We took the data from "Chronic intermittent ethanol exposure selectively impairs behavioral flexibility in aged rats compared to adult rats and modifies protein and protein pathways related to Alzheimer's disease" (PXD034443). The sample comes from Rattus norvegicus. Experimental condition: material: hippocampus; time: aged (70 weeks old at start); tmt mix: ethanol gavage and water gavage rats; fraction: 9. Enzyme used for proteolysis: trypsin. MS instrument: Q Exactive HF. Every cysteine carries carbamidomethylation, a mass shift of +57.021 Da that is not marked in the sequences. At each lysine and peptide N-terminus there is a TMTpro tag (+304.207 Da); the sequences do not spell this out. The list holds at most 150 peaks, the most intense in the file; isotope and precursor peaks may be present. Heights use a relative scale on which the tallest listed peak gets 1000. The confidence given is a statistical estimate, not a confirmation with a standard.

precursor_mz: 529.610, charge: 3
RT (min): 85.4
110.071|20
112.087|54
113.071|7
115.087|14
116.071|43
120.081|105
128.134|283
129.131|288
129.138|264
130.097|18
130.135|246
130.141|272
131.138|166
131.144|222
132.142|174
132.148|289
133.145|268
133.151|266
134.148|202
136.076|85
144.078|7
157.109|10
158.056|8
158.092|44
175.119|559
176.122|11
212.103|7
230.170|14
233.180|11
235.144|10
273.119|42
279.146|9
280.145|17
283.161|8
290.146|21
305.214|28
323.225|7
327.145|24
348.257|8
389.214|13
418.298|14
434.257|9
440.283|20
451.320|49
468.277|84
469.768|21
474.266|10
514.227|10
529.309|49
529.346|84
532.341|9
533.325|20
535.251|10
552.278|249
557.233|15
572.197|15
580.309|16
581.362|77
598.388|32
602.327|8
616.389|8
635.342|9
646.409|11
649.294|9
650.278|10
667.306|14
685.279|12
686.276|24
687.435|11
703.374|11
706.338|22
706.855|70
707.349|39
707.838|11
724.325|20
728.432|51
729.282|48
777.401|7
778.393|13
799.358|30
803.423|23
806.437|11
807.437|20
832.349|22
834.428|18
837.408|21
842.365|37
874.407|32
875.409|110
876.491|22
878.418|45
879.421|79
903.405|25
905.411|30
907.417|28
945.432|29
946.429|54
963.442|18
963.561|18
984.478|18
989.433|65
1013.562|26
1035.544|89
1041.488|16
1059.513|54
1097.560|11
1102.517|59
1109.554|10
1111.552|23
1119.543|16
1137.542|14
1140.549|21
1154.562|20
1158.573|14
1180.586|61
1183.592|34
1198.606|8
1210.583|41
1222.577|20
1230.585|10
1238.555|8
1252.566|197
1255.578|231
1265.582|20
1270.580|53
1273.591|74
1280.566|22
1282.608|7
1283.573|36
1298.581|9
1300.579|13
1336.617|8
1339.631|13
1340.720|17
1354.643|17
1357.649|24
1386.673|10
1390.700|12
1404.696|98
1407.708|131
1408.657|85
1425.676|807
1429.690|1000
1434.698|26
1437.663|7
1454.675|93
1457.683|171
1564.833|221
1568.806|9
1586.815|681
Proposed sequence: none found